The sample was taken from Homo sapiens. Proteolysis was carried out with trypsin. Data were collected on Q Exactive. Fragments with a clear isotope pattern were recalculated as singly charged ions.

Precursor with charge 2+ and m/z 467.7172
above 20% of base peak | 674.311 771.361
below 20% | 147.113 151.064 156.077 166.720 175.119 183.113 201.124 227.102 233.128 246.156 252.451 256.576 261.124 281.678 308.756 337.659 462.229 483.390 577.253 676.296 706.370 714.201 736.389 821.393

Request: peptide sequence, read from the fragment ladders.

For the precursor at m/z 467.7172 in charge state 2+, the neutral mass is 933.420 Da.

The y series goes from the C-terminus, and its starting value is water plus a proton (19.018):
y1 175.119: +156.101 = R
y2 246.156: +71.037 = A
y4 462.229: +216.073 = a gap consistent with D + T, or E + S
y5 577.253: +115.024 = D
y6 674.311: +97.058 = P
y7 771.361: +97.050 = P
Last y ion to whole peptide (MH+): 163.07 = Y

Reading, N- to C-terminus: YPPD[216.073]AR (unresolved stretches are given as masses).

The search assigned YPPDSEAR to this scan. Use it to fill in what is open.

SE weighs 216.075, for the gap of 216.073.
Its calculated mass is 933.419 Da, and the precursor gives 933.420.

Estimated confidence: firm
Assignments: y6+ = 674.311, y7+ = 771.361, y4+ = 462.229, a2+ = 233.128, y6++ = 337.659, y5+ = 577.253, y1+ = 175.119, y2+ = 246.156, b2+ = 261.124